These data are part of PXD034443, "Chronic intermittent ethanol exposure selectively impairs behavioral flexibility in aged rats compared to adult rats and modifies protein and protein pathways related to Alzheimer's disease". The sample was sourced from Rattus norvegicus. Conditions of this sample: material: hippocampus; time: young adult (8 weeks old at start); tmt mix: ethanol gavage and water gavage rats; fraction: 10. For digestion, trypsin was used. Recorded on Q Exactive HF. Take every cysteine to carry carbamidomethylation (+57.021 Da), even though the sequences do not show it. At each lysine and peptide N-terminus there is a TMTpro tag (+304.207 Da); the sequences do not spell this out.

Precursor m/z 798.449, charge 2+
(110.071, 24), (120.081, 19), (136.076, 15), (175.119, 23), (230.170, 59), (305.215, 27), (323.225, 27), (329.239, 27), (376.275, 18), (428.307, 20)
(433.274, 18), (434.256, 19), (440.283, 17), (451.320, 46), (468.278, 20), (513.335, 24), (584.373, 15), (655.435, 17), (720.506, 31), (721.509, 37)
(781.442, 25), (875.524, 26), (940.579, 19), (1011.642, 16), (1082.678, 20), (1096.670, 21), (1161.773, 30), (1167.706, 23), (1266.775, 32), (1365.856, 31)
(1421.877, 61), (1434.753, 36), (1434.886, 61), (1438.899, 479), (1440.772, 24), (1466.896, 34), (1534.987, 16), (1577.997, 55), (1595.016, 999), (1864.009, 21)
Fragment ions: 451.32 [y1 +K] | 468.28 [b1 +Y] | 440.28 [a1] | 120.08 [immonium F] | 136.08 [immonium Y] | 305.22 [tag ion]
Best match: YLASGSFDK
Est. probability: 90%
Other contenders: none in contention
PTMs: only the fixed ones; Molecular formula: C61[13C]14H116N12[15N]4O21; Theoretical neutral mass: 1594.8852 Da; Backbone bonds with an ion: 2 of 8; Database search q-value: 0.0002; Neutral mass: 1594.883 Da; Order not fixed by the main ion series: L2-D8